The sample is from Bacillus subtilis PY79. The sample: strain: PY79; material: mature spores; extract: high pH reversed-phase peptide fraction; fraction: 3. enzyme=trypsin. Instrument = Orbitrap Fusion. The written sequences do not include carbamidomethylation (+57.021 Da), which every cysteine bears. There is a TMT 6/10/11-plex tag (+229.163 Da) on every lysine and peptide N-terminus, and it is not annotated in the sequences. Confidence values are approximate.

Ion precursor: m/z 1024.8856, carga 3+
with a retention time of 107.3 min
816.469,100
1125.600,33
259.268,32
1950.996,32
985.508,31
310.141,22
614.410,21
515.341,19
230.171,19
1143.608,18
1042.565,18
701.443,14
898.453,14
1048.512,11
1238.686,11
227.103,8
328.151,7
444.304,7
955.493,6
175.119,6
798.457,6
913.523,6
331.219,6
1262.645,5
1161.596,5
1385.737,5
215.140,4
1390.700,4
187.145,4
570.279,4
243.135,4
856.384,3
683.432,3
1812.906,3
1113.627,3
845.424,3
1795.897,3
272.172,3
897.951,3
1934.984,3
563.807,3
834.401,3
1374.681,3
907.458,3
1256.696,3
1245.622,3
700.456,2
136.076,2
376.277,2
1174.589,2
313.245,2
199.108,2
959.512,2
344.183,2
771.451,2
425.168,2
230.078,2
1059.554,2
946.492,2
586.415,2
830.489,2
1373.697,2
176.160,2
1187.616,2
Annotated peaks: y7 = 1048.51 | y8 = 1161.60 | y9 = 1262.65 | y10 = 1390.70 | b1 = 331.22 | b2 = 444.30 | b3 = 515.34 | b4 = 614.41 | b5 = 701.44 | b6 = 816.47 | b7 = 913.52 | b8 = 1042.57 | b9 = 1143.61 | b10 = 1256.70 | b11 = 1385.74 | y9-NH3 = 1245.62 | b5-H2O = 683.43 | b6-H2O = 798.46 | b9-H2O = 1125.60 | b10-H2O = 1238.69 | a4 = 586.42 | int(TI-CO) = 187.15 | int(PE-CO) = 199.11 | int(TI) = 215.14 | int(PE) = 227.10 | int(ND) = 230.08 | int(IE) = 243.14 | int(PET-H2O) = 310.14 | int(PET) = 328.15 | int(ETI) = 344.18 | int(PETIE) = 570.28 | int(QTLK) = 700.46 | intact tag = 230.17
Candidates:
- TIAVSDPETIELAIQTLKEENDNA (almost certain, 99%)
Modified residues: only the fixed ones | Formula: C127[13C]8H224N30[15N]2O48 | Backbone bonds with an ion: 15 of 23 | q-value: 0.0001 | Source protein: Malonyl CoA-acyl carrier protein transacylase (fabD, P71019) | Organism: Bacillus subtilis | Precursor neutral mass: 3071.635 Da | Stretches of unproven order: L12-I14, K18-A24